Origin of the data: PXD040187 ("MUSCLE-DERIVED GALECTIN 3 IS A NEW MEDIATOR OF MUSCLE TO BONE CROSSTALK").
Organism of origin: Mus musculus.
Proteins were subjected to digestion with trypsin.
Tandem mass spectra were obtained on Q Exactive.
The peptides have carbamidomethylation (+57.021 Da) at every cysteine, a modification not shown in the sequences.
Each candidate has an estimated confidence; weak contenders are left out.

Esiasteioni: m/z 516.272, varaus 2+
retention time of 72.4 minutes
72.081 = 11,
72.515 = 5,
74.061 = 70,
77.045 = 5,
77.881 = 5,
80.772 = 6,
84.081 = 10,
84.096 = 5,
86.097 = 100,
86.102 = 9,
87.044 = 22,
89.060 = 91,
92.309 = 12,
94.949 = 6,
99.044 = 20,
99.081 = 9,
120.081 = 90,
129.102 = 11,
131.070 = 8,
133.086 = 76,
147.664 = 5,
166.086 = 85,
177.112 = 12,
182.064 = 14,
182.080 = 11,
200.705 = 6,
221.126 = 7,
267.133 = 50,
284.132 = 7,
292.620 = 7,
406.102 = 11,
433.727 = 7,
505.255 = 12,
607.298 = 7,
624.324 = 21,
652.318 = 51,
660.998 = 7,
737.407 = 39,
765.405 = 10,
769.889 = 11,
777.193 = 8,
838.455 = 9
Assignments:
166.086	y(1)
267.133	y(2)
505.255	b(5)
652.318	b(6)
765.405	b(7)
433.727	b(8)(2+)
284.132	b(3)-NH3
624.324	a(6)
737.407	a(7)
74.061	immonium T
86.097	immonium L/I
120.081	immonium F
Best hit: SRGFGFITF, fairly high
PTMs: none
Chemical formula: C50H70N12O12
Calculated monoisotopic mass: 1030.5236 Da
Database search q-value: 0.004
From protein: RNA-binding protein 3 (Rbm3, O89086)
Specificity: one end was not made by the enzyme
Residues whose order the peaks leave open: S1-G5